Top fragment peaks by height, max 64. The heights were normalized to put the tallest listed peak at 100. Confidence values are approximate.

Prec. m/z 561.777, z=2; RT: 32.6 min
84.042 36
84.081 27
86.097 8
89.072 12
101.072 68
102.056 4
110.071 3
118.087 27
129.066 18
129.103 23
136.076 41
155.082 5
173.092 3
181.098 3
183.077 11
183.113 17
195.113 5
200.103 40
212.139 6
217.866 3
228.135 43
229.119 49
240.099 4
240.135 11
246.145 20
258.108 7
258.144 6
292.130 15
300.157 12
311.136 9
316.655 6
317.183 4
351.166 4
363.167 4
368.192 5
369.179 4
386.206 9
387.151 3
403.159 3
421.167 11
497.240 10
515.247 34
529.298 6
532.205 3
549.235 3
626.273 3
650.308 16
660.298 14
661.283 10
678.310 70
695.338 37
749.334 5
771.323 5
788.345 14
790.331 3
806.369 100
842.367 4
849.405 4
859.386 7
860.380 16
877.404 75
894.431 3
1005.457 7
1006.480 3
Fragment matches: 118.087 y1+ +V; 246.145 y2+ +Q; 317.183 y3+ +A; 258.144 b2+ +KE; 386.206 b3+ +Q; 515.247 b4+ +E; 678.310 b5+ +Y; 806.369 b6+ +Q; 877.404 b7+ +A; 1005.457 b8+ +Q; 228.135 y2-H2O+; 229.119 y2-NH3+; 300.157 y3-NH3+; 240.135 b2-H2O+; 368.192 b3-H2O+; 369.179 b3-NH3+; 497.240 b4-H2O+; 660.298 b5-H2O+; 661.283 b5-NH3+; 859.386 b7-H2O+; 860.380 b7-NH3+; 849.405 a7+; 200.103 int. QA; 240.099 int. EQ-H2O; 258.108 int. EQ; 292.130 int. YQ; 363.167 int. YQA; 387.151 int. EQE; 549.235 int. QEYQ; 84.081 Imm-K-NH3; 101.072 Imm-Q; 102.056 Imm-E; 136.076 Imm-Y
What it could be:
- KEQEYQAQV (0.99)
Bond coverage: 7 of 8
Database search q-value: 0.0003
From protein: Citron Rho-interacting kinase (CIT, O14578)
Protein positions: 553-561
Order not shown by the fragments: K1-E2

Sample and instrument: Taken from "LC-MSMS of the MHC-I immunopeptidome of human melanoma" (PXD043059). The sample under study is from Homo sapiens. Sample conditions: extract: MHC class I immunoprecipitated peptides. Enzyme: none (no digestion step). What were the spectra measured on? orbitrap.